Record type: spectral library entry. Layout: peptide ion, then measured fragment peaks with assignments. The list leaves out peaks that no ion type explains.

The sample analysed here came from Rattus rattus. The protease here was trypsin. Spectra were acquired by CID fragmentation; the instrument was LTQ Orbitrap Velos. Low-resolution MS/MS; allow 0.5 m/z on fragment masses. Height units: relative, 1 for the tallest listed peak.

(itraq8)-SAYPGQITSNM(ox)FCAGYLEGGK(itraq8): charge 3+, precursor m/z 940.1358
1. 435.36: 0.07 = a2+
2. 451.46: 0.13 = y1+
3. 463.37: 0.22 = b2+
4. 508.36: 0.15 = y2+
5. 565.36: 0.54 = y3+
6. 566.37: 0.09 = y3+ iso1
7. 626.40: 1.00 = b3+
8. 627.50: 0.30 = b3+ iso1
9. 676.52: 0.22 = y4-H2O+
10. 694.49: 0.67 = y4+
11. 735.86: 0.15 = b11++
12. 807.61: 0.70 = y5+
13. 808.64: 0.19 = y5+ iso1
14. 896.74: 0.08 = b14++
15. 899.87: 0.09 = y14++
16. 908.67: 0.15 = b6+
17. 970.64: 0.24 = y6+
18. 997.74: 0.14 = b16-H2O++
19. 1003.64: 0.07 = b7-H2O+
20. 1006.57: 0.07 = b16++
21. 1021.53: 0.56 = b7+
22. 1022.41: 0.13 = b7+ iso1
23. 1027.66: 0.59 = y7+
24. 1028.60: 0.14 = y7+ iso1
25. 1063.41: 0.16 = b17++
26. 1098.70: 0.30 = y8+
27. 1099.70: 0.08 = y8+ iso1
28. 1122.79: 0.29 = b8+
29. 1123.76: 0.08 = b8+ iso1
30. 1127.43: 0.09 = b18++
31. 1184.75: 0.17 = b20++
32. 1201.73: 0.25 = y9+
33. 1202.79: 0.08 = y9+ iso1
34. 1209.71: 0.12 = b9+
35. 1210.78: 0.10 = b9+ iso1
36. 1348.90: 0.14 = y10+
37. 1720.87: 0.11 = b13+
Certainty: 0.99